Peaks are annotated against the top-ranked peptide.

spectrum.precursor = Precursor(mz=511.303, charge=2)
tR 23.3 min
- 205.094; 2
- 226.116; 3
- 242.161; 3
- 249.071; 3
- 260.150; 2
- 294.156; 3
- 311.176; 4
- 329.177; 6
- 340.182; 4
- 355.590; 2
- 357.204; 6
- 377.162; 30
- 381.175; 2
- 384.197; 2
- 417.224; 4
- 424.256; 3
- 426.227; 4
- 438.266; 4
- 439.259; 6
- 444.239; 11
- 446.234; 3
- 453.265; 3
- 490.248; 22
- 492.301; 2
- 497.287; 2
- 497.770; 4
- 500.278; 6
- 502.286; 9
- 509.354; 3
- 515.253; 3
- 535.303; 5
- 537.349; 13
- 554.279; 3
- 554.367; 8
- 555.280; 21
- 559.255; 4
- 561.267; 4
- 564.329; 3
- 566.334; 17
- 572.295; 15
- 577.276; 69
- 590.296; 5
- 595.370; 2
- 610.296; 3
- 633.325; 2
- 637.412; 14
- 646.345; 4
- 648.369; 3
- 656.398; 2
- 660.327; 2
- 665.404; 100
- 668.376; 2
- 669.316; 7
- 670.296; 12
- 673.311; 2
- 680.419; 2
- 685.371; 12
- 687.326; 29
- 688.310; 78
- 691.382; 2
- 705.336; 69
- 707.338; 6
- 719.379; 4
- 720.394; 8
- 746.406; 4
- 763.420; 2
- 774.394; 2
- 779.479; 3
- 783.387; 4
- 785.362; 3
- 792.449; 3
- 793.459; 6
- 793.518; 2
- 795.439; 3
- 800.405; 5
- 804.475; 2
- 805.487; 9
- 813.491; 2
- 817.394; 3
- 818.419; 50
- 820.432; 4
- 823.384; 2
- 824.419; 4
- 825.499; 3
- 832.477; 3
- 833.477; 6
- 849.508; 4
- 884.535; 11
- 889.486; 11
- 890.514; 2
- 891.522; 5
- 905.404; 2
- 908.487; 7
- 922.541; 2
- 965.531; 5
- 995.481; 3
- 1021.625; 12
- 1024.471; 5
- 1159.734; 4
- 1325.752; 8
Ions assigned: 311.176 -> b3; 340.182 -> y3-NH3; 424.256 -> b4; 509.354 -> a5; 537.349 -> b5; 637.412 -> a6; 648.369 -> b6-NH3; 665.404 -> b6; 793.459 -> b7; 825.499 -> y7; 890.514 -> b8; 922.541 -> y8
Ranked matches: {"VPNILQQPL": "very high"}
Chemical formula: C47H80N12O13
Calculated mass: 1020.5968 Da
Intensity explained: 17%
Bond coverage: 8 of 8
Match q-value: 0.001
Protein: Mediator of RNA polymerase II transcription subunit 13 (MED13, Q9UHV7)
Precursor neutral mass: 1020.591 Da
Residues the ladder does not order: none

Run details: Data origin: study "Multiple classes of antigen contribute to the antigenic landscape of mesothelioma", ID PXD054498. The sample comes from Homo sapiens. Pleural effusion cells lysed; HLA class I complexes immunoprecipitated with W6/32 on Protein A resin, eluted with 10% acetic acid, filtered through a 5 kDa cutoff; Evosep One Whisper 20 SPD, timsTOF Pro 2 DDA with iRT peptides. Recorded for this sample: material: pleural effusion cells; clinical group: epithelioid malignant pleural mesothelioma; extract: HLA class I peptides (W6/32 immunoprecipitation). No digest: the peptides were measured without adding a protease. MS/MS acquired on Bruker Daltonics timsTOF series.